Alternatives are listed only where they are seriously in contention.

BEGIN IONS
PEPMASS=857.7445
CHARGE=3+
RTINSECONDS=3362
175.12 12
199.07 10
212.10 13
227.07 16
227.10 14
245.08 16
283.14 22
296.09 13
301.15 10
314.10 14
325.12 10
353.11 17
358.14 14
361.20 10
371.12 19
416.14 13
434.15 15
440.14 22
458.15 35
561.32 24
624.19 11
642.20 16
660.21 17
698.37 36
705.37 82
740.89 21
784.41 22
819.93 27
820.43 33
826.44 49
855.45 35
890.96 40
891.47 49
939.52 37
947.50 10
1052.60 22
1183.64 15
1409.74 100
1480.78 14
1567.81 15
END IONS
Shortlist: {"EDSGSSDIAAASAPEMLIQHSLWR": "high"}
PTMs: none | Molecular formula: C109H171N31O39S | Cleavages seen: 16 of 23 | Protein match: Protein FAM216A (FAM216A, Q8WUB2) | Residues: 177-200 | Stretches of unproven order: E1-D2, S3-D7, P14-E15, S21-L22
Interpreted peaks: 175.12 y1, 361.20 y2, 561.32 y4, 698.37 y5, 826.44 y6, 939.52 y7, 1052.60 y8, 1183.64 y9, 1409.74 y11, 705.37 y11 2+, 1480.78 y12, 740.89 y12 2+, 1567.81 y13, 784.41 y13 2+, 819.93 y14 2+, 855.45 y15 2+, 890.96 y16 2+, 947.50 y17 2+, 245.08 b2, 227.07 b2-H2O, 314.10 b3-H2O, 371.12 b4-H2O, 458.15 b5-H2O, 660.21 b7-H2O, 227.10 PE internal, 301.15 AAAS internal, 358.14 PEM internal, 820.43 y14 2+ iso1, 891.47 y16 2+ iso1

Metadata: The sample was obtained from Homo sapiens. The sample was digested using trypsin. Precursors were fragmented using HCD.